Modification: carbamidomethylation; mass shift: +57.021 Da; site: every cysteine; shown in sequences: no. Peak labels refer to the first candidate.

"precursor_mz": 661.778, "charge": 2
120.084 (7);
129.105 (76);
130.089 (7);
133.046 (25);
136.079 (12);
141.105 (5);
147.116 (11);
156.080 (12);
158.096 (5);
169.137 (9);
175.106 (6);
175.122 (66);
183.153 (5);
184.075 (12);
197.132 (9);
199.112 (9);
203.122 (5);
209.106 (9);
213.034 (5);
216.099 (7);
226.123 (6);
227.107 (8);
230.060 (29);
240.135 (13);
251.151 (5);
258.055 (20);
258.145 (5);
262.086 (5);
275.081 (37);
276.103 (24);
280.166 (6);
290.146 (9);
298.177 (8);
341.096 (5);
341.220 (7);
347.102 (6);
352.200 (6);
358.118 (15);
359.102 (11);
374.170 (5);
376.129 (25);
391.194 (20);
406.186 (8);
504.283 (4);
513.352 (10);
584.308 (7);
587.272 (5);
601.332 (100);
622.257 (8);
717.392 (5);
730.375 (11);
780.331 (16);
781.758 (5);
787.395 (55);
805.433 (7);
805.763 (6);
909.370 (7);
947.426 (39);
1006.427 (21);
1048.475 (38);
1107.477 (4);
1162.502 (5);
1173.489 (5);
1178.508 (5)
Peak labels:
y2 290.146
y3 391.194
y4 504.283
y5 601.332
y6 730.375
y7 787.395
y8 947.426
y9 1048.475
b2 275.081
b3 376.129
y3-NH3 374.170
y5-NH3 584.308
b2-NH3 258.055
b3-H2O 358.118
b3-NH3 359.102
int. NT 216.099
int. TC 262.086
int. CGE 347.102
Possible peptides:
* CNTCGEPITDR [99%]
Modified residues: only the fixed ones | Elemental formula: C50H83N17O21S2 | Monoisotopic mass: 1321.5391 Da | Explained intensity: 44% | Protein: Zyxin (ZYX, Q15942) | Observed mass: 1321.541 Da

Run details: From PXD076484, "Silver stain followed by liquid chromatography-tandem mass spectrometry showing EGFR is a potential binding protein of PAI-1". The sample comes from Homo sapiens. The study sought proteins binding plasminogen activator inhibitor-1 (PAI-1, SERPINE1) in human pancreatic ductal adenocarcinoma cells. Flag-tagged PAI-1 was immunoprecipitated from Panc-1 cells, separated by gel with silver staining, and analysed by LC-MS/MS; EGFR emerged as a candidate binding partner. The peptides result from digestion with trypsin. Spectra were acquired by HCD fragmentation; the instrument was Q Exactive Plus.